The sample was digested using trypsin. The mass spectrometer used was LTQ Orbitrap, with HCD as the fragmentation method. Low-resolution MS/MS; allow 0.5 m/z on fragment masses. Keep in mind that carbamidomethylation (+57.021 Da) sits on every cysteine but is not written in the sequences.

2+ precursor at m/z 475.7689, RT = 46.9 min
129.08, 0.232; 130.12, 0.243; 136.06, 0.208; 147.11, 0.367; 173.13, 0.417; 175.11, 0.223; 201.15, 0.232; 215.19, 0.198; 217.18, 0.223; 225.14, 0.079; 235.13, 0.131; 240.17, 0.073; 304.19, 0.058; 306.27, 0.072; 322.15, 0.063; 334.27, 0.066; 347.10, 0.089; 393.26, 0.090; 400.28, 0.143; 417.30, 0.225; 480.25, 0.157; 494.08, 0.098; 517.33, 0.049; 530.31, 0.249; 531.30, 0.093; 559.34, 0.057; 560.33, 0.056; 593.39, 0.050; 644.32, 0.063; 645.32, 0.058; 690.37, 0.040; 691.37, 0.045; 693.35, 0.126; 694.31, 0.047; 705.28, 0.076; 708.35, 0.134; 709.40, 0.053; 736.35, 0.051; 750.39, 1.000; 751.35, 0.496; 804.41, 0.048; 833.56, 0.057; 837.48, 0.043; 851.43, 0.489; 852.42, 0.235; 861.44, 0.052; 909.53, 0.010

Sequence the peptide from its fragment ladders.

The precursor at m/z 475.7689, charge 2+, has a neutral mass of 949.523 Da.

Reading from the C-terminal end, the y series starts at water plus a proton (19.018):
y1 175.11: +156.09 = R
y2 304.19: +129.08 = E
y3 417.30: +113.11 = L/I
y4 530.31: +113.01 = L/I
y5 693.35: +163.04 = Y
y6 750.39: +57.04 = G
y7 851.43: +101.04 = T
Spacing between the final y ion and MH+: 99.10 = V

The matching sequence is VTGYIIER, which has a calculated mass of 949.523 Da. Note that the steps do not separate L from I.

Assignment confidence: very high, 99%
Matched peaks:
imm(Y)	136.06
a2	173.13
y1	175.11
b2	201.15
b3-H2O	240.17
y2	304.19
y5++	347.10
y3-NH3	400.28
y3	417.30
y4	530.31
y4 M+1	531.30
y5	693.35
y5 M+1	694.31
y6	750.39
y6 M+1	751.35
y7-H2O	833.56
y7	851.43
y7 M+1	852.42